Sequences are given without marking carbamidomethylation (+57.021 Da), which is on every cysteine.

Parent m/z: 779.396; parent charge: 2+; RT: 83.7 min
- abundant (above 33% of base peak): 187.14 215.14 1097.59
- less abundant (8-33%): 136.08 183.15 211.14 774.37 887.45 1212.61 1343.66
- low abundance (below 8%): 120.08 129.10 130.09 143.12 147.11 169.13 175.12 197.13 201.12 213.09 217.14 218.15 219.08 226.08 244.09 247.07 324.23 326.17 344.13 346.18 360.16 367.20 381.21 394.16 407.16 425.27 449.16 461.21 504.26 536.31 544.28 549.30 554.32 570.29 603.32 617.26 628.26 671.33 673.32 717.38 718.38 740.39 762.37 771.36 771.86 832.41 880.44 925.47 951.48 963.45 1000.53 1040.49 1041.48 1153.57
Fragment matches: a2 = 187.14 | b2 = 215.14 | y9 = 1097.59 | y6 = 774.37 | y7 = 887.45 | y10 = 1212.61 | y11 = 1343.66 | internal PI-CO = 183.15 | immonium Y = 136.08 | internal PI = 211.14 | y9++ = 549.30 | y4 = 544.28 | y1-H2O = 129.10 | y1 = 147.11 | y8 = 1000.53 | b4 = 461.21 | y5 = 673.32 | y3 = 381.21 | internal PIITEY = 717.38 | internal PII = 324.23 | internal DPI = 326.17 | internal MD = 247.07 | y2 = 218.15 | internal PIITE = 554.32 | internal LMD = 360.16 | b3 = 346.18 | y1-NH3 = 130.09 | internal MDP = 344.13 | internal TEY = 394.16 | internal DP = 213.09 | b2-H2O = 197.13 | internal PIIT = 425.27 | y2-NH3 = 201.12 | internal MD-CO = 219.08
Possible peptides: {"TLMDPIITEYYAK": "firm, 99%"}
Modifications: none | Elemental formula: C72H112N14O22S | Calculated monoisotopic mass: 1556.7796 Da | Backbone bonds with an ion: 11 of 12 | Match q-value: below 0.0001 | Protein: Apolipoprotein A-I (LOC127362115, A0A8P4GDQ8) | Taxon: Dicentrarchus labrax | Precursor neutral mass: 1556.777 Da | Stretches of unproven order: T1-L2

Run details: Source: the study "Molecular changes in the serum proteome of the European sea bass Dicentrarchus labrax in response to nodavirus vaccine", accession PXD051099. Sample: Dicentrarchus labrax. Cleavage enzyme: trypsin. The spectra were recorded on Orbitrap Exploris 480.